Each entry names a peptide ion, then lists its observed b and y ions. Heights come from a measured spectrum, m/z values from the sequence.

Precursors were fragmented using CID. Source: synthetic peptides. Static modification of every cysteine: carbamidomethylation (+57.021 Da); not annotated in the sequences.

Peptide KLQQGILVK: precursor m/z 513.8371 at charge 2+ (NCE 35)
```
147.1128 : 5 "y1"
242.1863 : 13 "b2"
246.1812 : 24 "y2"
265.1891 : 1 "y5^2"
278.1661 : 1 "b5^2"
329.2183 : 1 "y6^2"
359.2653 : 26 "y3"
370.2449 : 8 "b3"
391.2502 : 4 "b7^2"
393.2476 : 3 "y7^2"
440.7844 : 2 "b8^2"
449.7896 : 6 "y8^2"
472.3493 : 3 "y4"
498.3035 : 3 "b4"
529.3708 : 23 "y5"
555.3250 : 5 "b5"
657.4294 : 32 "y6"
668.4090 : 34 "b6"
781.4930 : 69 "b7"
785.4880 : 66 "y7"
880.5615 : 81 "b8"
898.5720 : 100 "y8"
```

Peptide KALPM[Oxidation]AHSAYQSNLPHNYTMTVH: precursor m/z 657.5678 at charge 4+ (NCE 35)
```
200.1394 : 1 "b2"
244.1203 : 1 "y4^2"
255.1452 : 2 "y2"
279.1594 : 1 "b5^2"
308.4971 : 1 "b9^3"
313.2234 : 4 "b3"
334.8203 : 1 "y8^3"
356.1928 : 3 "y3"
362.8515 : 1 "b10^3"
367.1712 : 1 "y9^3"
383.2074 : 5 "b7^2"
405.5378 : 1 "b11^3"
410.2762 : 2 "b4"
426.7234 : 6 "b8^2"
433.1973 : 1 "y7^2"
462.2420 : 7 "b9^2"
472.5627 : 2 "b13^3"
487.2333 : 3 "y4"
501.7267 : 3 "y8^2"
510.2574 : 3 "b14^3"
514.5770 : 2 "y13^3"
543.7737 : 12 "b10^2"
550.2531 : 29 "y9^2"
557.3116 : 2 "b5"
568.9315 : 4 "y14^3"
588.2810 : 12 "y5"
588.2946 : 12 "b16^3"
592.6105 : 2 "y15^3"
606.7952 : 6 "y10^2"
607.8030 : 8 "b11^2"
621.6212 : 31 "y16^3"
626.3090 : 12 "b17^3"
628.3487 : 6 "b6"
651.3190 : 2 "b12^2"
667.3075 : 3 "y17^3"
680.6634 : 6 "b18^3"
690.9865 : 5 "y18^3"
707.3326 : 16 "y12^2"
708.3405 : 27 "b13^2"
714.3459 : 16 "b19^3"
739.9984 : 3 "y19^3"
751.3444 : 25 "y6"
758.0261 : 6 "b20^3"
764.8824 : 20 "b14^2"
765.4076 : 19 "b7"
771.3619 : 14 "y13^2"
772.3492 : 100 "y20^3"
791.7087 : 4 "b21^3"
810.0439 : 20 "y21^3"
813.4089 : 7 "b15^2"
824.7314 : 3 "b22^3"
833.7230 : 81 "y22^3"
852.8936 : 23 "y14^2"
865.3873 : 12 "y7"
881.9383 : 2 "b16^2"
888.4121 : 14 "y15^2"
923.4767 : 6 "b9"
931.9282 : 24 "y16^2"
938.9598 : 1 "b17^2"
1000.4576 : 4 "y17^2"
1002.4462 : 5 "y8"
1020.4915 : 2 "b18^2"
1035.9762 : 2 "y18^2"
1071.0153 : 2 "b19^2"
1086.5400 : 4 "b10"
1099.4989 : 16 "y9"
1109.4939 : 1 "y19^2"
1136.5355 : 4 "b20^2"
1158.0203 : 1 "y20^2"
1187.0593 : 3 "b21^2"
1212.5830 : 1 "y10"
1214.5623 : 1 "y21^2"
1214.5986 : 1 "b11"
1301.6307 : 1 "b12"
1326.6260 : 1 "y11"
1413.6580 : 1 "y12"
1415.6736 : 1 "b13"
1528.7577 : 1 "b14"
1541.7166 : 1 "y13"
1775.8170 : 1 "y15"
```

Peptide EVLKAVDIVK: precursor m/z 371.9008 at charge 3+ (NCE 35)
```
123.5942 : 1 "y2^2"
180.1363 : 1 "y3^2"
235.6523 : 1 "b4^2"
237.6497 : 1 "y4^2"
322.7025 : 1 "y6^2"
342.2024 : 1 "b3"
359.2653 : 1 "y3"
434.7606 : 2 "b8^2"
474.2922 : 100 "y4"
484.2948 : 1 "b9^2"
492.8262 : 1 "y9^2"
541.3344 : 1 "b5"
573.3607 : 7 "y5"
640.4028 : 1 "b6"
644.3978 : 5 "y6"
755.4298 : 1 "b7"
772.4927 : 1 "y7"
868.5139 : 1 "b8"
```

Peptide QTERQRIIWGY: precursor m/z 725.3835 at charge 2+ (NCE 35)
```
230.1135 : 1 "b2"
239.1026 : 3 "y2"
322.1616 : 1 "b5^2"
359.1561 : 1 "b3"
400.2121 : 13 "b6^2"
404.2292 : 1 "y6^2"
425.1819 : 21 "y3"
456.7541 : 9 "b7^2"
468.2585 : 1 "y7^2"
513.2961 : 13 "b8^2"
515.2573 : 6 "b4"
538.2660 : 5 "y4"
546.3091 : 100 "y8^2"
606.3358 : 6 "b9^2"
610.8304 : 10 "y9^2"
634.8466 : 63 "b10^2"
651.3501 : 3 "y5"
661.3542 : 14 "y10^2"
799.4169 : 4 "b6"
807.4512 : 10 "y6"
912.5010 : 1 "b7"
935.5098 : 16 "y7"
1025.5851 : 1 "b8"
1091.6108 : 3 "y8"
1211.6643 : 1 "b9"
1220.6534 : 1 "y9"
1268.6858 : 1 "b10"
1321.7012 : 1 "y10"
```

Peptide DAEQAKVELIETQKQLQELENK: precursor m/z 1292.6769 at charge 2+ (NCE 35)
```
390.1983 : 3 "y3"
444.1725 : 8 "b4"
503.2824 : 30 "y4"
515.2096 : 40 "b5"
632.3250 : 28 "y5"
643.3046 : 18 "b6"
664.3406 : 2 "b12^2"
728.3699 : 9 "b13^2"
742.3730 : 82 "b7"
744.3887 : 25 "y12^2"
760.3835 : 26 "y6"
792.4174 : 2 "b14^2"
856.4467 : 26 "b15^2"
857.4727 : 14 "y14^2"
871.4156 : 61 "b8"
873.4677 : 58 "y7"
912.9887 : 10 "b16^2"
921.9940 : 5 "y15^2"
971.5282 : 12 "y16^2"
977.0180 : 4 "b17^2"
984.4996 : 100 "b9"
1001.5262 : 48 "y8"
1041.5393 : 7 "b18^2"
1071.0942 : 16 "y18^2"
1097.5837 : 75 "b10"
1129.6212 : 59 "y9"
1226.6263 : 97 "b11"
1257.6797 : 28 "y10"
1327.6740 : 16 "b12"
1358.7274 : 84 "y11"
1455.7325 : 34 "b13"
1487.7700 : 98 "y12"
1583.8275 : 48 "b14"
1600.8541 : 50 "y13"
1711.8861 : 17 "b15"
1713.9381 : 54 "y14"
1824.9702 : 30 "b16"
1842.9807 : 44 "y15"
1942.0492 : 20 "y16"
1953.0287 : 13 "b17"
```

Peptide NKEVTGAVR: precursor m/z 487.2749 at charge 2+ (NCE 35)
```
175.1190 : 3 "y1"
236.1317 : 1 "b4^2"
243.1452 : 23 "b2"
252.1505 : 1 "y5^2"
274.1874 : 2 "y2"
301.6847 : 1 "y6^2"
315.1663 : 1 "b6^2"
345.2245 : 1 "y3"
366.2060 : 1 "y7^2"
372.1878 : 25 "b3"
400.2191 : 1 "b8^2"
402.2459 : 13 "y4"
430.2534 : 15 "y8^2"
471.2562 : 17 "b4"
503.2936 : 40 "y5"
572.3038 : 4 "b5"
602.3621 : 75 "y6"
629.3253 : 1 "b6"
700.3624 : 1 "b7"
731.4046 : 100 "y7"
799.4308 : 4 "b8"
859.4996 : 1 "y8"
```

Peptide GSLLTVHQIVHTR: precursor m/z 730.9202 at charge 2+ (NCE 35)
```
258.1448 : 3 "b3"
276.1666 : 7 "y2"
371.2289 : 3 "b4"
377.2219 : 2 "y6^2"
413.2256 : 19 "y3"
418.7349 : 1 "b8^2"
445.7514 : 11 "y7^2"
472.2766 : 3 "b5"
475.2769 : 1 "b9^2"
495.2856 : 4 "y8^2"
512.2939 : 25 "y4"
545.8094 : 15 "y9^2"
571.3450 : 3 "b6"
593.3406 : 5 "b11^2"
602.3515 : 15 "y10^2"
625.3780 : 23 "y5"
643.8644 : 1 "b12^2"
658.8935 : 9 "y11^2"
702.4095 : 3 "y12^2"
708.4039 : 20 "b7"
753.4366 : 38 "y6"
836.4625 : 13 "b8"
890.4955 : 100 "y7"
949.5466 : 17 "b9"
989.5639 : 29 "y8"
1048.6150 : 22 "b10"
1090.6116 : 32 "y9"
1185.6738 : 11 "b11"
1203.6957 : 5 "y10"
1286.7216 : 5 "b12"
1316.7798 : 1 "y11"
```

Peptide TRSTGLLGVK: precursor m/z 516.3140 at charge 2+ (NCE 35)
```
147.1128 : 5 "y1"
246.1812 : 10 "y2"
252.1323 : 1 "b5^2"
258.1561 : 8 "b2"
265.1891 : 1 "y5^2"
303.2027 : 36 "y3"
308.6743 : 1 "b6^2"
344.2236 : 1 "y7^2"
345.1881 : 2 "b3"
365.2163 : 3 "b7^2"
393.7271 : 10 "b8^2"
416.2867 : 26 "y4"
443.2613 : 8 "b9^2"
446.2358 : 3 "b4"
465.7902 : 7 "y9^2"
503.2572 : 8 "b5"
529.3708 : 4 "y5"
586.3923 : 5 "y6"
616.3413 : 31 "b6"
687.4399 : 7 "y7"
729.4254 : 50 "b7"
774.4720 : 31 "y8"
786.4468 : 88 "b8"
885.5153 : 100 "b9"
930.5731 : 1 "y9"
```

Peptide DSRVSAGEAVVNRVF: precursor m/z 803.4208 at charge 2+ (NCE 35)
```
265.1547 : 1 "y2"
337.1668 : 1 "b7^2"
359.1674 : 1 "b3"
421.2558 : 1 "y3"
437.2067 : 1 "b9^2"
458.2358 : 1 "b4"
467.2613 : 1 "y8^2"
486.7409 : 1 "b10^2"
531.2905 : 1 "y10^2"
535.2987 : 1 "y4"
536.2751 : 1 "b11^2"
545.2678 : 1 "b5"
593.2966 : 1 "b12^2"
616.3049 : 1 "b6"
624.3408 : 1 "y12^2"
634.3671 : 2 "y5"
671.3471 : 9 "b13^2"
673.3264 : 1 "b7"
702.3913 : 1 "y13^2"
720.8813 : 3 "b14^2"
733.4355 : 1 "y6"
745.9073 : 100 "y14^2"
804.4727 : 1 "y7"
```

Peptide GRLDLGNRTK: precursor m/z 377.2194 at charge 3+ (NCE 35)
```
147.1128 : 2 "y1"
164.1106 : 1 "b3^2"
214.1299 : 1 "b2"
221.6241 : 1 "b4^2"
248.1605 : 1 "y2"
259.6559 : 2 "y4^2"
278.1661 : 1 "b5^2"
288.1666 : 6 "y5^2"
306.6768 : 1 "b6^2"
327.2139 : 2 "b3"
344.7086 : 100 "y6^2"
363.6983 : 1 "b7^2"
402.2221 : 1 "y7^2"
404.2616 : 1 "y3"
442.2408 : 66 "b4"
458.7642 : 3 "y8^2"
492.2727 : 9 "b9^2"
518.3045 : 6 "y4"
555.3250 : 3 "b5"
575.3260 : 9 "y5"
612.3464 : 1 "b6"
688.4100 : 1 "y6"
726.3893 : 1 "b7"
803.4370 : 1 "y7"
916.5211 : 1 "y8"
```

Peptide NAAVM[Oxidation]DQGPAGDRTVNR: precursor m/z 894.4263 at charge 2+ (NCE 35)
```
257.1244 : 1 "b3"
289.1619 : 1 "y2"
356.1928 : 3 "b4"
388.2303 : 1 "y3"
444.7359 : 1 "y8^2"
489.2780 : 9 "y4"
493.2623 : 1 "y9^2"
503.2282 : 1 "b5"
521.7731 : 3 "y10^2"
585.8024 : 100 "y11^2"
618.2552 : 12 "b6"
643.3158 : 4 "y12^2"
645.3791 : 39 "y5"
650.2910 : 1 "b13^2"
746.3138 : 2 "b7"
760.4060 : 1 "y6"
766.3677 : 4 "y14^2"
801.8863 : 8 "y15^2"
803.3352 : 3 "b8"
807.3705 : 1 "b16^2"
817.4275 : 2 "y7"
837.4048 : 3 "y16^2"
888.4646 : 1 "y8"
900.3880 : 1 "b9"
971.4251 : 3 "b10"
985.5174 : 2 "y9"
1028.4465 : 1 "b11"
1042.5388 : 2 "y10"
1143.4735 : 14 "b12"
1170.5974 : 25 "y11"
1285.6244 : 1 "y12"
1299.5746 : 3 "b13"
1400.6223 : 1 "b14"
1432.6598 : 1 "y13"
1499.6907 : 2 "b15"
1613.7336 : 3 "b16"
```

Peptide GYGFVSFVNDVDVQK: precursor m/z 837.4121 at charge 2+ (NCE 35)
```
275.1714 : 5 "y2"
278.1135 : 3 "b3"
374.2398 : 8 "y3"
425.1819 : 6 "b4"
489.2667 : 17 "y4"
524.2504 : 22 "b5"
532.2745 : 2 "y9^2"
575.7906 : 3 "y10^2"
588.3351 : 12 "y5"
611.2824 : 11 "b6"
625.3248 : 4 "y11^2"
698.8590 : 4 "y12^2"
703.3621 : 11 "y6"
727.3698 : 8 "y13^2"
758.3508 : 12 "b7"
808.9014 : 6 "y14^2"
817.4050 : 57 "y7"
857.4192 : 11 "b8"
916.4734 : 45 "y8"
971.4622 : 6 "b9"
1063.5419 : 37 "y9"
1086.4891 : 27 "b10"
1150.5739 : 100 "y10"
1185.5575 : 9 "b11"
1249.6423 : 28 "y11"
1300.5845 : 16 "b12"
1396.7107 : 1 "y12"
1399.6528 : 7 "b13"
1453.7322 : 1 "y13"
1527.7114 : 6 "b14"
```